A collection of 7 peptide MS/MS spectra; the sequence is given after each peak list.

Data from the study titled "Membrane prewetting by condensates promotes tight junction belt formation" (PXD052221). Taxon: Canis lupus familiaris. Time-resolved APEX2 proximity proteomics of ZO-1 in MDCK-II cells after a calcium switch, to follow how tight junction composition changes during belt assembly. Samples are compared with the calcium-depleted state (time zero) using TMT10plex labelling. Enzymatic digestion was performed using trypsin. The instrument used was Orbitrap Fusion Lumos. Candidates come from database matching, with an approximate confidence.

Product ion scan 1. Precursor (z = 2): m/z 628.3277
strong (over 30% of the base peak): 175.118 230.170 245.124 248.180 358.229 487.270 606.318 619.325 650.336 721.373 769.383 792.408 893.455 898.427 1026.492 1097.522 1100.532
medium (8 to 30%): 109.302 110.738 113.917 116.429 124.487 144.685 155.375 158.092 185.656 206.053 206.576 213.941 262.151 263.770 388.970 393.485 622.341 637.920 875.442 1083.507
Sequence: [TMT6plex]-QEYAATTSR 0.99
Modified residues: a TMT 6/10/11-plex tag on the N-terminus; Intensity explained: 63%; Bond coverage: 8 of 8; Species: Canis lupus; Neutral mass: 1254.641 Da
Interpreted peaks: 158.092 y1-NH3, 175.118 y1, 230.170 intact tag, 245.124 y2-NH3, 262.151 y2, 358.229 b1, 487.270 b2, 606.318 y6, 619.325 parent-H2O 2+, 622.341 a3, 650.336 b3, 721.373 b4, 769.383 y7, 792.408 b5, 875.442 b6-H2O, 893.455 b6, 898.427 y8

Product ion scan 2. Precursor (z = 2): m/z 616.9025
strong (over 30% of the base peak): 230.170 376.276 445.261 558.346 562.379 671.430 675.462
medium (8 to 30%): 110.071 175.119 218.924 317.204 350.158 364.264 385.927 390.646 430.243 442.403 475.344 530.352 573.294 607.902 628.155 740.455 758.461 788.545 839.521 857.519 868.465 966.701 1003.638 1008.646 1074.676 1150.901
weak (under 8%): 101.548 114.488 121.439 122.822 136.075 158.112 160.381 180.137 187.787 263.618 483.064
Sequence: [TMT6plex]-SQILSVK[TMT6plex] 0.99
Modified residues: a TMT 6/10/11-plex tag on the N-terminus and a TMT 6/10/11-plex tag on K7; Intensity explained: 62%; Bond coverage: 6 of 6; Neutral mass: 1231.790 Da
Interpreted peaks: 230.170 intact tag, 317.204 b1, 376.276 y1, 445.261 b2, 475.344 y2, 530.352 a3, 558.346 b3, 562.379 y3, 607.902 parent-H2O 2+, 671.430 b4, 675.462 y4, 740.455 b5-H2O, 758.461 b5, 788.545 y5, 839.521 b6-H2O

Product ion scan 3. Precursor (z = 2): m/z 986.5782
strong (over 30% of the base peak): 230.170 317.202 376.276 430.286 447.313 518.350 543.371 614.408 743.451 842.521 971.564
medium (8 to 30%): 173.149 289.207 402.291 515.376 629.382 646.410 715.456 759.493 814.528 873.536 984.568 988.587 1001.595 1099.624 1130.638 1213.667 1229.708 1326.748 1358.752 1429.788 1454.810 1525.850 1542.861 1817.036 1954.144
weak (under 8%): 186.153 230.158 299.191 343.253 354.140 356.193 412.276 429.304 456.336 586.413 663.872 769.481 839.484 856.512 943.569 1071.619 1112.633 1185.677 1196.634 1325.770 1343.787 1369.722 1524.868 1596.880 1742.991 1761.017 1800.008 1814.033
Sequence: [TMT6plex]-SLLAEVEQNLQAAK[TMT6plex] 0.99
Modified residues: a TMT 6/10/11-plex tag on the N-terminus and a TMT 6/10/11-plex tag on K14; Intensity explained: 90%; Bond coverage: 13 of 13; Neutral mass: 1971.142 Da
Interpreted peaks: 230.170 intact tag, 289.207 a1, 317.202 b1, 356.193 internal-QNL, 376.276 y1, 402.291 a2, 412.276 b2-H2O, 429.304 y2-H2O, 430.286 b2, 447.313 y2, 515.376 a3, 518.350 y3, 543.371 b3, 586.413 a4, 614.408 b4, 629.382 y4-NH3, 646.410 y4, 715.456 a5, 743.451 b5, 759.493 y5, 814.528 a6, 842.521 b6, 856.512 y6-NH3, 873.536 y6, 943.569 a7, 971.564 b7, 984.568 y7-NH3, 1001.595 y7, 1071.619 a8, 1099.624 b8, 1112.633 y8-H2O, 1130.638 y8, 1185.677 a9, 1196.634 b9-NH3, 1213.667 b9, 1229.708 y9, 1326.748 b10, 1358.752 y10, 1429.788 y11, 1454.810 b11, 1524.868 y12-H2O, 1525.850 b12, 1542.861 y12, 1596.880 b13

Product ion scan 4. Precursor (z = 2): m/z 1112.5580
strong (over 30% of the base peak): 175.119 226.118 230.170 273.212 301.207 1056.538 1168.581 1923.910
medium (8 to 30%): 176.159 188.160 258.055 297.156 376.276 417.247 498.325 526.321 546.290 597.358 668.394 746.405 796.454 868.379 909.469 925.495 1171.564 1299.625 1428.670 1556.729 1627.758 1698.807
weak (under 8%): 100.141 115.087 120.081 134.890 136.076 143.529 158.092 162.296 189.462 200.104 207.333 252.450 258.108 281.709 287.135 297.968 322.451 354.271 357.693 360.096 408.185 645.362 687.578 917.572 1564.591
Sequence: [TMT6plex]-APQAAQEQDFYTVELER 0.99
Modified residues: a TMT 6/10/11-plex tag on the N-terminus; Intensity explained: 84%; Bond coverage: 14 of 16; Species: Canis lupus; Neutral mass: 2223.101 Da
Interpreted peaks: 120.081 immonium F, 136.076 immonium Y, 158.092 y1-NH3, 175.119 y1, 200.104 internal-QA, 226.118 internal-PQ, 230.170 intact tag, 258.108 internal-QE, 273.212 a1, 287.135 y2-NH3, 297.156 internal-PQA, 301.207 b1, 417.247 y3, 498.325 a3, 526.321 b3, 546.290 y4, 597.358 b4, 645.362 y5, 668.394 b5, 746.405 y6, 796.454 b6, 909.469 y7, 925.495 b7, 1056.538 y8, 1168.581 b9, 1171.564 y9, 1299.625 y10, 1428.670 y11, 1556.729 y12, 1627.758 y13, 1698.807 y14, 1923.910 y16

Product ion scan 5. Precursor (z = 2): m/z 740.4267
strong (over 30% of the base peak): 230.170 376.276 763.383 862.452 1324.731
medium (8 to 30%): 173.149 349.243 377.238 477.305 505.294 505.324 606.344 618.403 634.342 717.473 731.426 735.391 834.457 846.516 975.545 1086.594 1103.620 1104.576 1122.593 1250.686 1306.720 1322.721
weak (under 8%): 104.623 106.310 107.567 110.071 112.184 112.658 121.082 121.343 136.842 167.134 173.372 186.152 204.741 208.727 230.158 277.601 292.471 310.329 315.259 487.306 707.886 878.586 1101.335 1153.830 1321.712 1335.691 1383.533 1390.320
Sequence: [TMT6plex]-FQEEVLEK[TMT6plex] 0.99
Modified residues: a TMT 6/10/11-plex tag on the N-terminus and a TMT 6/10/11-plex tag on K8; Intensity explained: 68%; Bond coverage: 7 of 7; Species: Canis lupus; Neutral mass: 1478.839 Da
Interpreted peaks: 230.170 intact tag, 349.243 a1, 376.276 y1, 377.238 b1, 477.305 a2, 487.306 y2-H2O, 505.294 b2, 505.324 y2, 606.344 a3, 618.403 y3, 634.342 b3, 717.473 y4, 731.426 parent-H2O 2+, 735.391 a4, 763.383 b4, 834.457 a5, 846.516 y5, 862.452 b5, 975.545 b6, 1086.594 y7-NH3, 1103.620 y7, 1104.576 b7

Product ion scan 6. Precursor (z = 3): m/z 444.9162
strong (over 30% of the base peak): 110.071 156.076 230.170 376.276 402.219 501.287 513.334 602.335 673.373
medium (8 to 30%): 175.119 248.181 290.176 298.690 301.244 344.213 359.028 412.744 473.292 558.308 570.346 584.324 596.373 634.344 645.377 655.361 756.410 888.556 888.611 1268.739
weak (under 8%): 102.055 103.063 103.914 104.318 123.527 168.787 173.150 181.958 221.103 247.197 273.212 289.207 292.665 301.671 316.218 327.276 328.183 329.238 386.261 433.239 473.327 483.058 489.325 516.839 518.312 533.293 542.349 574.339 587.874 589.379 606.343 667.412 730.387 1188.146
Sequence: [TMT6plex]-DGVTAM[Oxidation]HK[TMT6plex] 0.99
Modified residues: a TMT 6/10/11-plex tag on the N-terminus, oxidation on M6 and a TMT 6/10/11-plex tag on K8; Intensity explained: 61%; Bond coverage: 6 of 7; Species: Canis lupus; Neutral mass: 1331.727 Da
Interpreted peaks: 110.071 immonium H, 230.170 intact tag, 376.276 y1, 402.219 b2, 473.292 a3, 501.287 b3, 513.334 y2, 574.339 a4, 584.324 b4-H2O, 596.373 y3-CH4SO, 602.335 b4, 645.377 a5, 655.361 b5-H2O, 667.412 y4-CH4SO, 673.373 b5, 756.410 b6-CH4SO

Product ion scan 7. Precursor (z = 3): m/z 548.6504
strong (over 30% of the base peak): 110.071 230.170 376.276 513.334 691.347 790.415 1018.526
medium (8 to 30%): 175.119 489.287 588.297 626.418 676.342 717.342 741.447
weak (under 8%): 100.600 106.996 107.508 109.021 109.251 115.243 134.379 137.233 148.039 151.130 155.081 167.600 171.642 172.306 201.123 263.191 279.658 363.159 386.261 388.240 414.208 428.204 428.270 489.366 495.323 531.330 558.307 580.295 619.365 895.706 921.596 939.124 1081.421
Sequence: [TMT6plex]-SATSDVLDIHK[TMT6plex] 0.99
Modified residues: a TMT 6/10/11-plex tag on the N-terminus and a TMT 6/10/11-plex tag on K11; Intensity explained: 69%; Bond coverage: 8 of 10; Species: Canis lupus; Neutral mass: 1642.929 Da
Interpreted peaks: 110.071 immonium H, 230.170 intact tag, 376.276 y1, 388.240 b2, 489.287 b3, 495.323 y2-H2O, 513.334 y2, 558.307 b4-H2O, 626.418 y3, 691.347 b5, 741.447 y4, 790.415 b6, 1018.526 b8